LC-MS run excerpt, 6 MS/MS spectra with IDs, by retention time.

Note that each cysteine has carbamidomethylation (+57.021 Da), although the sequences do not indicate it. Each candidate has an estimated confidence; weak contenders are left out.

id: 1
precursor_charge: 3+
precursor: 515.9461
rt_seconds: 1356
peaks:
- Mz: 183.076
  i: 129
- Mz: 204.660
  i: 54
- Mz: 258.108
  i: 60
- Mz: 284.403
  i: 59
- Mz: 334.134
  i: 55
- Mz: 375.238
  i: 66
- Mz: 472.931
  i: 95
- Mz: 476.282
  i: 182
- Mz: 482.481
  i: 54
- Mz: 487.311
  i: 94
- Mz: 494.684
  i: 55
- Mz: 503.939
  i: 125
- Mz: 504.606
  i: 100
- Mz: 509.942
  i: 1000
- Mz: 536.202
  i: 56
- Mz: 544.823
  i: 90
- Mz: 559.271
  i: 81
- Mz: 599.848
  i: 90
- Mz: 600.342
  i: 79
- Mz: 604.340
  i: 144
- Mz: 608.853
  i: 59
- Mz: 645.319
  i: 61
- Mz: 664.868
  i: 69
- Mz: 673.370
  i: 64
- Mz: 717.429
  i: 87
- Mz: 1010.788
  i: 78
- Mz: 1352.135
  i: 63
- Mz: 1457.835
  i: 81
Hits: {"EAEQDKKLQTLSR": 0.99}
Fragment ions: 375.238 is y3; 476.282 is y4; 604.340 is y5; 717.429 is y6; 487.311 is y8++; 544.823 is y9++; 608.853 is y10++; 673.370 is y11++; 472.931 is y12+++; 599.848 is y10-H2O++; 600.342 is y10-NH3++; 664.868 is y11-NH3++; 183.076 is b2-H2O; 509.942 is p-H2O+++; 258.108 is internal EQ

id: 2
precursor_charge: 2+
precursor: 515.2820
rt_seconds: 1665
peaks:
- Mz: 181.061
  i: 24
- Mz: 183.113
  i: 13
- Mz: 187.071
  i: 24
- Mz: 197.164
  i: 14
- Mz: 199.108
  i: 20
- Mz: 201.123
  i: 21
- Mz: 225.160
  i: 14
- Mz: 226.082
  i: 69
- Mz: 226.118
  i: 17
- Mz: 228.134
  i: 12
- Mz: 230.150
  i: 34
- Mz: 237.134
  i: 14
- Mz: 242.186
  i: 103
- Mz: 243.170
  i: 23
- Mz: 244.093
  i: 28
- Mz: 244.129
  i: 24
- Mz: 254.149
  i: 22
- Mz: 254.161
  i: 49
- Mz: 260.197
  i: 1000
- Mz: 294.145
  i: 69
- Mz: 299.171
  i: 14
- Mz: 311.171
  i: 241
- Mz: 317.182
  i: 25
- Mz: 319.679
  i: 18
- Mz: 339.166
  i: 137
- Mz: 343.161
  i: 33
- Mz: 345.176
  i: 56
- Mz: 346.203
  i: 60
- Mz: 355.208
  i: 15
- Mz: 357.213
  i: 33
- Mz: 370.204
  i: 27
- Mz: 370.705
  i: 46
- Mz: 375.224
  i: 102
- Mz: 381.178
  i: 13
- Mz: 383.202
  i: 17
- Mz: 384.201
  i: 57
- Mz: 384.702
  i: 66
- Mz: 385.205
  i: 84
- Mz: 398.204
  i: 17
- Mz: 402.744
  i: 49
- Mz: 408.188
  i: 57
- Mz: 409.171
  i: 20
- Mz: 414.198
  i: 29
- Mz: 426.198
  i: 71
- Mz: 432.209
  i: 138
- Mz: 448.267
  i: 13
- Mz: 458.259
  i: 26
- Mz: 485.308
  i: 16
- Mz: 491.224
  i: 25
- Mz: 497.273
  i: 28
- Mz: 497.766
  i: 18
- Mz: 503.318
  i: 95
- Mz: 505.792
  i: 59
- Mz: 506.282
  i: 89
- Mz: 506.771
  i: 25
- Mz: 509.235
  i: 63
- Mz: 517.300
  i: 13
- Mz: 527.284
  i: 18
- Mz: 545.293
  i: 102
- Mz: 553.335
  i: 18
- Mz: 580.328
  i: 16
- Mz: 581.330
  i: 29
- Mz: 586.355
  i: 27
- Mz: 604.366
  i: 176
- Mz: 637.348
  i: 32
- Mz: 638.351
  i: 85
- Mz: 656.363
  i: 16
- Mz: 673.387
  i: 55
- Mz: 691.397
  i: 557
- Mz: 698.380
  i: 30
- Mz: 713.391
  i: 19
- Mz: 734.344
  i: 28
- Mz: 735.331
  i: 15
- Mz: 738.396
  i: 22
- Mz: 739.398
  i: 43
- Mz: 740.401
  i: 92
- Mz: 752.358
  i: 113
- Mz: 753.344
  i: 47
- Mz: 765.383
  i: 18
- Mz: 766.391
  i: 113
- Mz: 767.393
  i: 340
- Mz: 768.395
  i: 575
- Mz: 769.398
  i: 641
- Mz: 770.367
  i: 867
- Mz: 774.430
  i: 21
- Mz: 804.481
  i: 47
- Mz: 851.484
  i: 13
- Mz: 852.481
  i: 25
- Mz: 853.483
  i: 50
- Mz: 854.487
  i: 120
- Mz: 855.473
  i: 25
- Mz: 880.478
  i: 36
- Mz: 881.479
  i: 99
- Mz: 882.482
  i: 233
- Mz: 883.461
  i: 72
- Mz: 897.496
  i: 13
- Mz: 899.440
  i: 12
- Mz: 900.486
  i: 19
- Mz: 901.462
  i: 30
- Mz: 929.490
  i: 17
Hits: {"(pyro)-QNISTKDLK": 0.99}
Fragment ions: 260.197 is y2; 375.224 is y3; 503.318 is y4; 604.366 is y5; 691.397 is y6; 346.203 is y6++; 804.481 is y7; 402.744 is y7++; 226.082 is b2; 339.166 is b3; 426.198 is b4; 770.367 is b7; 242.186 is y2-H2O; 243.170 is y2-NH3; 357.213 is y3-H2O; 485.308 is y4-H2O; 586.355 is y5-H2O; 673.387 is y6-H2O; 408.188 is b4-H2O; 409.171 is b4-NH3; 509.235 is b5-H2O; 752.358 is b7-H2O; 753.344 is b7-NH3; 311.171 is a3; 398.204 is a4; 506.771 is p-NH3++; 183.113 is internal IS-H2O; 201.123 is internal IS; 228.134 is internal NI; 230.150 is internal TK; 244.129 is internal KD; 299.171 is internal STK-H2O; 317.182 is internal STK; 345.176 is internal TKD; 432.209 is internal STKD; 458.259 is internal TKDL

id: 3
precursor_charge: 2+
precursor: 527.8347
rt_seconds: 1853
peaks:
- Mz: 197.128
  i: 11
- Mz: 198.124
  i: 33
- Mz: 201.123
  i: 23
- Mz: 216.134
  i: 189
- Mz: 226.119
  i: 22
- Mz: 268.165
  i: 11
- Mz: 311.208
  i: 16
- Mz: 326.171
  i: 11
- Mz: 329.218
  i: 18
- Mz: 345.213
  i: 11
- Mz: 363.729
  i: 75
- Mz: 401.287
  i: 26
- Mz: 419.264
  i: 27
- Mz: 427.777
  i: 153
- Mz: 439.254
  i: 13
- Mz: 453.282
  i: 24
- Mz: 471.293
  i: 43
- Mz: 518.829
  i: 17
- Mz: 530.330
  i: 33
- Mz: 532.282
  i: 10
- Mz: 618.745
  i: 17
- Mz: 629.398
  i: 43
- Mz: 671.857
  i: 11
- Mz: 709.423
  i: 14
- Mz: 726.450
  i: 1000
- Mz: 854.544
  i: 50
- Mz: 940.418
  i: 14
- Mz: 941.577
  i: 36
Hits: {"LSKPVELLR": 0.99}
Fragment ions: 401.287 is y3; 530.330 is y4; 629.398 is y5; 726.450 is y6; 363.729 is y6++; 854.544 is y7; 427.777 is y7++; 941.577 is y8; 471.293 is y8++; 201.123 is b2; 329.218 is b3; 709.423 is y6-NH3; 419.264 is y7-NH3++; 311.208 is b3-H2O; 518.829 is p-H2O++; 197.128 is internal PV; 198.124 is internal SK-H2O; 216.134 is internal SK; 326.171 is internal PVE; 439.254 is internal PVEL

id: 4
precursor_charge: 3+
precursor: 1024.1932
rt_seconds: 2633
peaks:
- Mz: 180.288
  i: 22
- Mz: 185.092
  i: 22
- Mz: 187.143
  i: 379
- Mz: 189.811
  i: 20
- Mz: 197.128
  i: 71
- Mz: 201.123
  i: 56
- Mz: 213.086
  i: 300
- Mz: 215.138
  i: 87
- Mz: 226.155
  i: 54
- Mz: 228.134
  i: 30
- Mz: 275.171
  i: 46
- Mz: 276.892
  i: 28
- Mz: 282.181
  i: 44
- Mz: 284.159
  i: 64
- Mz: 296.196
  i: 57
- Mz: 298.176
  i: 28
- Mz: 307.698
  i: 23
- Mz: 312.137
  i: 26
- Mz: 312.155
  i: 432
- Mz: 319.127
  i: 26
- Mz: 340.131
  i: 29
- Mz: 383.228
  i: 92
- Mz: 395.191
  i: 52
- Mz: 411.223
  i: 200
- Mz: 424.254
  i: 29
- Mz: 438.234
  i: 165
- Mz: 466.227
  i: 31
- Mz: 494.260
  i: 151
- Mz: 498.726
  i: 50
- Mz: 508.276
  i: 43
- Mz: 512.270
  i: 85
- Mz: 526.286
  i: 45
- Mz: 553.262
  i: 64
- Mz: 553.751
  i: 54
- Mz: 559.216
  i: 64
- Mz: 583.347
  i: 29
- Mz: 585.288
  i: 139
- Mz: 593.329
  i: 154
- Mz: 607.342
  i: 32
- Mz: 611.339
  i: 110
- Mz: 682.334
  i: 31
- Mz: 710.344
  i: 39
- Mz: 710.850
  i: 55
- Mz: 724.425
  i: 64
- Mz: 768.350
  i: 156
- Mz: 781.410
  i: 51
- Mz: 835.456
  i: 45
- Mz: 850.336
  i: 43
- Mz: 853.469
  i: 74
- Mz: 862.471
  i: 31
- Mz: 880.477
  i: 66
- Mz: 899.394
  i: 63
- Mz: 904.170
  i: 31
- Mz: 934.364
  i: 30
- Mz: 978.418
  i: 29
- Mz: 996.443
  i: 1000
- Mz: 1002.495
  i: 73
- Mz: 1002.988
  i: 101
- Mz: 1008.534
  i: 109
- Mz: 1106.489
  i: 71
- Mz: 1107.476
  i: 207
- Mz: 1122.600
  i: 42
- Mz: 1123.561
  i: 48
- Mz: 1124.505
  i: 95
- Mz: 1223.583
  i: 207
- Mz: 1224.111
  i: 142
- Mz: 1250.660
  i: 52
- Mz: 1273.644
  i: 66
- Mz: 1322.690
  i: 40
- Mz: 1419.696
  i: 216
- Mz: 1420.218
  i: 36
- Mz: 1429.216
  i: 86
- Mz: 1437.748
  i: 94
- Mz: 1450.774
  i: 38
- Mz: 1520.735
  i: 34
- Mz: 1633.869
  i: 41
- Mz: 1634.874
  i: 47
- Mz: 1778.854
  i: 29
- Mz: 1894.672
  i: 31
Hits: {"TLPDVVTVIEPKEETPVVQPMSQDYGAK": 0.99}
Fragment ions: 275.171 is y3; 438.234 is y4; 553.262 is y5; 768.350 is y7; 899.394 is y8; 996.443 is y9; 498.726 is y9++; 1124.505 is y10; 1223.583 is y11; 1419.696 is y13; 710.344 is y13++; 1520.735 is y14; 1002.495 is y18++; 1123.561 is y20++; 1322.690 is y24++; 215.138 is b2; 526.286 is b5; 201.123 is y2-NH3; 1106.489 is y10-H2O; 1107.476 is y10-NH3; 553.751 is y10-H2O++; 1420.218 is y26-NH3++; 197.128 is b2-H2O; 508.276 is b5-H2O; 607.342 is b6-H2O; 1633.869 is b15-H2O; 1634.874 is b15-NH3; 1250.660 is b23-H2O++; 187.143 is a2; 185.092 is internal PD-CO; 213.086 is internal PD; 226.155 is internal PK; 228.134 is internal VQ; 296.196 is internal PVV; 298.176 is internal TPV; 312.155 is internal PDV; 411.223 is internal PDVV; 424.254 is internal PVVQ; 512.270 is internal PDVVT; 559.216 is internal PMSQD; 585.288 is internal PKEET; 611.339 is internal PDVVTV; 710.850 is y13++ 13C; 1002.988 is y18++ 13C

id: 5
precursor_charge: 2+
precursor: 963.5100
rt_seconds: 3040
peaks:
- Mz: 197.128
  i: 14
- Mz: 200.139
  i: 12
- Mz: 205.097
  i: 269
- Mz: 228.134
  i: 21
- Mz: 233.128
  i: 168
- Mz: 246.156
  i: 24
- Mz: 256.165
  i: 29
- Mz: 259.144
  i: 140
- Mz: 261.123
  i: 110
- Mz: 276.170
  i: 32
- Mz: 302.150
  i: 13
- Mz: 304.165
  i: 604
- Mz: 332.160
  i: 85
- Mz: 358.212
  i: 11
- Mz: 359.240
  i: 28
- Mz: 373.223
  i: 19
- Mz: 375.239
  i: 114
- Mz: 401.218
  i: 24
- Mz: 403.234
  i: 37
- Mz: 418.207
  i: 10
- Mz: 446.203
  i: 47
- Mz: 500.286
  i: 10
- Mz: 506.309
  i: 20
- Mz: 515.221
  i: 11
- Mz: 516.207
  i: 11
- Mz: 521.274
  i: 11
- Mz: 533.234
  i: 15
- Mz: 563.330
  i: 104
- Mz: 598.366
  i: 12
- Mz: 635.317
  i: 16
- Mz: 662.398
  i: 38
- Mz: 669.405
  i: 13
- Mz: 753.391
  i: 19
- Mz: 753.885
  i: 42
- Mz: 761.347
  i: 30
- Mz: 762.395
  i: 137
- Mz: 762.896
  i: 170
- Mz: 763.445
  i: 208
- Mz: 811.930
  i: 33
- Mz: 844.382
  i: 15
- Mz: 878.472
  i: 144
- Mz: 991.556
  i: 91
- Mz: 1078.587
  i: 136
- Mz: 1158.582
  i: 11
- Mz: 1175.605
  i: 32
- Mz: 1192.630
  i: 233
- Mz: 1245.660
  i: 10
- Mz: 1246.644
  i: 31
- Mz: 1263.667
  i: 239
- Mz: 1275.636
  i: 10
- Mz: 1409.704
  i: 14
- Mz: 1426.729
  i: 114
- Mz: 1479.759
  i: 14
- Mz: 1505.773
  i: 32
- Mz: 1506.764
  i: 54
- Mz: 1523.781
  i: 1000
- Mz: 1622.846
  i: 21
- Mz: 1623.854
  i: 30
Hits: {"FGVVPYANSLDTVGFLAR": 0.99}
Fragment ions: 246.156 is y2; 359.240 is y3; 506.309 is y4; 563.330 is y5; 662.398 is y6; 763.445 is y7; 878.472 is y8; 991.556 is y9; 1078.587 is y10; 1192.630 is y11; 1263.667 is y12; 1426.729 is y13; 1523.781 is y14; 762.395 is y14++; 1622.846 is y15; 811.930 is y15++; 205.097 is b2; 304.165 is b3; 403.234 is b4; 500.286 is b5; 1175.605 is y11-NH3; 1245.660 is y12-H2O; 1246.644 is y12-NH3; 1409.704 is y13-NH3; 1505.773 is y14-H2O; 1506.764 is y14-NH3; 753.391 is y14-H2O++; 753.885 is y14-NH3++; 276.170 is a3; 375.239 is a4; 197.128 is internal VP; 233.128 is internal PY-CO; 256.165 is internal GVV; 261.123 is internal PY; 332.160 is internal PYA; 446.203 is internal PYAN; 533.234 is internal PYANS; 762.896 is y14++ 13C; 1623.854 is y15 13C

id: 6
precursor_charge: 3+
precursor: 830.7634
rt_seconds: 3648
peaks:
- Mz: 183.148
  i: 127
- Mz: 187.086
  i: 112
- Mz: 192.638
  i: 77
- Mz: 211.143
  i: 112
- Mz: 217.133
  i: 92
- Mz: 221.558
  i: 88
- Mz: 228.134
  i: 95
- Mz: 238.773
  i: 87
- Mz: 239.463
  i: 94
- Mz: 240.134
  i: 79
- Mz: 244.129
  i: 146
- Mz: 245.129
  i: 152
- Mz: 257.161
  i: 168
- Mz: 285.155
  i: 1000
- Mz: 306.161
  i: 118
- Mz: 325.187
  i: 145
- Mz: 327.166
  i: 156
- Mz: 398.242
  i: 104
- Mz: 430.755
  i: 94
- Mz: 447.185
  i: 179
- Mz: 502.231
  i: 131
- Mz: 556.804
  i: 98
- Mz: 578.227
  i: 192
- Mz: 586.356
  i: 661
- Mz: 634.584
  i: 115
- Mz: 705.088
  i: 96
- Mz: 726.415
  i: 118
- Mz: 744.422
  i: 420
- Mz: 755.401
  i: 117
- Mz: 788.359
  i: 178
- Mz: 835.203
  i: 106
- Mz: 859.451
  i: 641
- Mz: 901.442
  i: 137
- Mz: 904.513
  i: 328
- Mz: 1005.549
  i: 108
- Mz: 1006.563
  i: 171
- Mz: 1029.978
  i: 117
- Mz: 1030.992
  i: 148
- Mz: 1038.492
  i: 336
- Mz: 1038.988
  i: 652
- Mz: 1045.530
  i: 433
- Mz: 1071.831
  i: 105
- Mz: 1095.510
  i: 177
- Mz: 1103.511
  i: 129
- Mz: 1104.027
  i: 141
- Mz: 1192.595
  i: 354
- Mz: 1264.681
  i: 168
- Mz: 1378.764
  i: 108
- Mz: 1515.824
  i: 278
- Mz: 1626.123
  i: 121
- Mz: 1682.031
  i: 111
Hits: {"GNLLPFSDMPLLFWDGTPTQLK": 0.90}
Fragment ions: 586.356 is y5; 744.422 is y7; 859.451 is y8; 1045.530 is y9; 1192.595 is y10; 1515.824 is y13; 285.155 is b3; 398.242 is b4; 726.415 is y7-H2O; 257.161 is a3; 183.148 is internal LP-CO; 211.143 is internal LP; 217.133 is internal PF-CO; 228.134 is internal NL; 245.129 is internal PF; 327.166 is internal PTQ; 447.185 is internal PFSD; 578.227 is internal PFSDM

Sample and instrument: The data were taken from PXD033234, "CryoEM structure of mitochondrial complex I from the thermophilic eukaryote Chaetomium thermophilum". Derived from Thermochaetoides thermophila. Sample conditions: material: purified mitochondrial complex I. Digestion of the proteins employed trypsin. Run on Orbitrap Fusion Lumos, fragmented with HCD.